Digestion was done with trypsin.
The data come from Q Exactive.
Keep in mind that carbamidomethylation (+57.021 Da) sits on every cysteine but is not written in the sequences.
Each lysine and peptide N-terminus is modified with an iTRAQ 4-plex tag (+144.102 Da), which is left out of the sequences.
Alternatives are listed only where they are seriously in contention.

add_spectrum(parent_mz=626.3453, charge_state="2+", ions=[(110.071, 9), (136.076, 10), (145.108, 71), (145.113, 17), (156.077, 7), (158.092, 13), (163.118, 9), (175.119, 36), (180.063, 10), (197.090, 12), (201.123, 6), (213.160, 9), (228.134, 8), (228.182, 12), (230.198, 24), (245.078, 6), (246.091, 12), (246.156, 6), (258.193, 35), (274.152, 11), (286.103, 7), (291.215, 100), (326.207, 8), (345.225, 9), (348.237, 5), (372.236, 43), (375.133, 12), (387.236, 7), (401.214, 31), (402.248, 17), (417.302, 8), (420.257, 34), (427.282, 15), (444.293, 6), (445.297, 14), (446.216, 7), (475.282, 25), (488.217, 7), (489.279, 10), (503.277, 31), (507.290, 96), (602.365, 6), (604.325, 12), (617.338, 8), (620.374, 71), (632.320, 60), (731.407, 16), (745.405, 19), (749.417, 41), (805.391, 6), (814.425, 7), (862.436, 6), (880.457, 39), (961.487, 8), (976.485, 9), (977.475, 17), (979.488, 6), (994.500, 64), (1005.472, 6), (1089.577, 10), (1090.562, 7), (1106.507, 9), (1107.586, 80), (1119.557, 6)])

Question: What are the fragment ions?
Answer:
* 291.215 = y_1
* 507.290 = y_3
* 620.374 = y_4
* 145.108 = intact tag
* 994.500 = y_7
* 632.320 = b_4
* 372.236 = b_2
* 749.417 = y_5
* 880.457 = y_6
* 258.193 = b_1
* 420.257 = y_2
* 503.277 = b_3
* 475.282 = a_3
* 230.198 = a_1
* 745.405 = b_5
* 402.248 = y_2-H2O
* 977.475 = y_7-NH3
* 731.407 = y_5-H2O
* 375.133 = internal NME
* 604.325 = a_4
* 246.091 = internal NM
* 489.279 = y_3-H2O
* 976.485 = y_7-H2O
* 617.338 = parent-H2O 2+
* 961.487 = b_7
* 814.425 = b_6-H2O
* 488.217 = internal NMEL
* 602.365 = y_4-H2O
* 201.123 = internal LS

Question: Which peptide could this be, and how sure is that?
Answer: LNMELSEK
Match confidence: high, 99%
Not ruled out: -